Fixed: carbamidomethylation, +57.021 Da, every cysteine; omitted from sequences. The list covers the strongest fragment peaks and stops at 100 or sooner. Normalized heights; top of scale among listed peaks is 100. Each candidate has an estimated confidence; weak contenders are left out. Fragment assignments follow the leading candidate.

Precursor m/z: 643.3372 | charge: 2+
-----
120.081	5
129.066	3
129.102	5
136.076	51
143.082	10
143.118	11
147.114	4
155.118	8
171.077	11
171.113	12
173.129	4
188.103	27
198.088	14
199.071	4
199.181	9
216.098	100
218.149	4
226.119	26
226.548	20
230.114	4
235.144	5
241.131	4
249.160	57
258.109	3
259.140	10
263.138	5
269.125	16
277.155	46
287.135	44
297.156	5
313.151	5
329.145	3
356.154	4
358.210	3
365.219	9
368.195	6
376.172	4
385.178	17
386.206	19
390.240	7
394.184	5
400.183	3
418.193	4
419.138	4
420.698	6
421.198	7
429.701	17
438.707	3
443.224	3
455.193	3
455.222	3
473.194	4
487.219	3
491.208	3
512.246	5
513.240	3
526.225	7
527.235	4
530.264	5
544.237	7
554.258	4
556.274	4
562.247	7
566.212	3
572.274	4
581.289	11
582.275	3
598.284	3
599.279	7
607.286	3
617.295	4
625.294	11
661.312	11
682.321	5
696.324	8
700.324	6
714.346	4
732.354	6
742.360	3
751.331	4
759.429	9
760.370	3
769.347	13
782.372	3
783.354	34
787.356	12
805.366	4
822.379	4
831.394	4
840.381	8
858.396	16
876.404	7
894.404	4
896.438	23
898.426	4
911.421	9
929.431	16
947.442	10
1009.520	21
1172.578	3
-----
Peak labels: y1 +K 147.114; y2 +A 218.149; y3 +F 365.219; y5 +TD 581.289; y6 +D 696.324; y7 +S 783.354; y8 +I 896.438; y9 +L 1009.520; y10 +Y 1172.578; b2 +LY 277.155; b3 +L 390.240; y1-H2O 129.102; a2 249.160; immonium F 120.081; immonium Y 136.076
Proposed peptide: LYLISDTDFAK 0.99
Theoretical neutral mass: 1284.6602 Da; Error: -0.3 ppm; Explained intensity: 28%; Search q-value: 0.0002; Protein: Glycosyltransferase family 2 protein (CBS1_06790, A0ABX5QT46); Position in protein: 591-601; Taxon: Fervidobacterium changbaicum; Precursor neutral mass: 1284.660 Da; Order not fixed by the main ion series: T7-D8

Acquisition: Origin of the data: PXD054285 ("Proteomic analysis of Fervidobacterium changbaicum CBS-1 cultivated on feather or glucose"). This one is from Fervidobacterium changbaicum. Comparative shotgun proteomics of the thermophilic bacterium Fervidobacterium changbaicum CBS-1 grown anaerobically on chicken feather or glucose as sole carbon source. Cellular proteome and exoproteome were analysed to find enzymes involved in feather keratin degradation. Experimental condition: strain: CBS-1; genome: CP026721. Proteolytic enzyme: trypsin. Run on Orbitrap Exploris 480.